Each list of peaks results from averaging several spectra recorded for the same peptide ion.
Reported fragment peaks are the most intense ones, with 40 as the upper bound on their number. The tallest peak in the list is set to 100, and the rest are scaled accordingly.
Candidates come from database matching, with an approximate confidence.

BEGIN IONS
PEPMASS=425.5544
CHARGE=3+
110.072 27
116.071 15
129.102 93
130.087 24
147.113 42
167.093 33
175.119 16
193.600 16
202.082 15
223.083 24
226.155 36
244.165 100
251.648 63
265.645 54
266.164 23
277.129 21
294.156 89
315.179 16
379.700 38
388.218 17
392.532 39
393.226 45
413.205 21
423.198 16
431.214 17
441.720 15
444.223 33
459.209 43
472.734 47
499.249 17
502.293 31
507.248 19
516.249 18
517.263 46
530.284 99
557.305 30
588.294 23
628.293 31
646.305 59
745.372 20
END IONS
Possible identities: {"VH[Carbamidomethyl]VHVEEGSPK": "weak", "[Carbamidomethyl]-VHVHVEEGSPK": "weak"}
Same sequence; the site is what is uncertain.
Protein's organism: Escherichia coli
Peak labels for the leading candidate: 110.072 is Imm-H, 129.102 is y1-H2O, 130.087 is y1-NH3, 147.113 is y1, 226.155 is y2-H2O, 244.165 is y2, 265.645 is b4 2+, 266.164 is a2, 294.156 is b2, 315.179 is b5 2+, 379.700 is b6 2+, 388.218 is y4, 392.532 is y10 3+, 393.226 is b3, 431.214 is H[Carbamidomethyl]VH internal, 441.720 is y8 2+, 444.223 is b7 2+, 472.734 is b8 2+, 499.249 is y5-H2O, 502.293 is a4, 507.248 is b9-H2O 2+, 516.249 is b9 2+, 517.263 is y5, 530.284 is b4, 588.294 is y10 2+, 628.293 is y6-H2O, 646.305 is y6, 745.372 is y7

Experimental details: This one is from Escherichia coli. Frag. method: HCD.